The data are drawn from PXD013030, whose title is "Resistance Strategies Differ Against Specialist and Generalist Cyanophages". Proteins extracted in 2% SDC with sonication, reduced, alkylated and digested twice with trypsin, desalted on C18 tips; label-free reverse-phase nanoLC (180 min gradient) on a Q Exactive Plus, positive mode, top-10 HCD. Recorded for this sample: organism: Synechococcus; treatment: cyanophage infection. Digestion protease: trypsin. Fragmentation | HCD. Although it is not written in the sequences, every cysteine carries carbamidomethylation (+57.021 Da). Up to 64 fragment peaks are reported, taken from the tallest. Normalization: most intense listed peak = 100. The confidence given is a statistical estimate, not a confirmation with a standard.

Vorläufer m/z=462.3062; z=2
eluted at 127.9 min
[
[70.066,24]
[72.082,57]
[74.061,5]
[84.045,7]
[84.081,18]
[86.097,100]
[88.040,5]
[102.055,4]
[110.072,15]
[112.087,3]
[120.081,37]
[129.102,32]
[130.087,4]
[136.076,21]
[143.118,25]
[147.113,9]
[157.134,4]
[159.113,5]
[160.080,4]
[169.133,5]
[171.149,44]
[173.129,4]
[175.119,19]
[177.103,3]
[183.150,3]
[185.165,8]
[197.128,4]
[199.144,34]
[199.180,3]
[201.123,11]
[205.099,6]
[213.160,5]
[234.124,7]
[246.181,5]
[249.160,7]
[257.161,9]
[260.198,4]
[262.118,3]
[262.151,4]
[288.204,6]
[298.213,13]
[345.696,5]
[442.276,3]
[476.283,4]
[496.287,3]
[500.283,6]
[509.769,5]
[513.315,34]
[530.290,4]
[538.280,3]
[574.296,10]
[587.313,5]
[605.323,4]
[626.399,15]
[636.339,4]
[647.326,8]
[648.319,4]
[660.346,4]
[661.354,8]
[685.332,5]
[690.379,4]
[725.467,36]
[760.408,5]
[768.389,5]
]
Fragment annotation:
mz,ion
175.119,y1+
513.315,y4+
257.161,y4++
626.399,y5+
725.467,y6+
199.144,b2+
298.213,b3+
496.287,y4-NH3+
171.149,a2+
185.165,internal VL-CO
213.160,internal VL
70.066,Imm-P
72.082,Imm-V
84.045,Imm-Q-NH3
86.097,Imm-L/I
112.087,Imm-R-NH3
Best candidate: VVVLPLQR [90%]
Calculated mass: 922.5964 Da
Share of listed intensity explained: 54%
Bonds covered: 4 of 7
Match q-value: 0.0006
Observed mass: 922.598 Da
Order taken from the database: P5-Q7